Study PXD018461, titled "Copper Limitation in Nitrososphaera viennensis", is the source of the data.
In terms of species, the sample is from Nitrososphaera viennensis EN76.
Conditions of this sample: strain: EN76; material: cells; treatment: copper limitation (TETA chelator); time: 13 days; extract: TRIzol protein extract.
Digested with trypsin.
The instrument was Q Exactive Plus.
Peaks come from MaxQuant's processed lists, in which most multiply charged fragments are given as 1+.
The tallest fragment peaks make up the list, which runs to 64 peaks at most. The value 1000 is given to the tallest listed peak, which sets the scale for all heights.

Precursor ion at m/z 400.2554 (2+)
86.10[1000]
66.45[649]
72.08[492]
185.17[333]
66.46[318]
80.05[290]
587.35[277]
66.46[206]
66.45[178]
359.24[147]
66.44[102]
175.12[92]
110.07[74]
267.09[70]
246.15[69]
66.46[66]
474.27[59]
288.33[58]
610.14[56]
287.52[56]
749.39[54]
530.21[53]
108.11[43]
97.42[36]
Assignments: y(1) +R = 175.12 | y(2) +A = 246.15 | y(4) +EV = 474.27 | y(5) +L = 587.35 | a(2) = 185.17 | imm(V) = 72.08 | imm(L/I) = 86.10
Sequence: LVLEVAR, fairly high, 95%
Calculated monoisotopic mass: 798.4963 Da
Mass error: -0.1 ppm
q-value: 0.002
Species: Nitrososphaera viennensis
Observed mass: 798.496 Da
Order taken from the database: L1-V2, E4-V5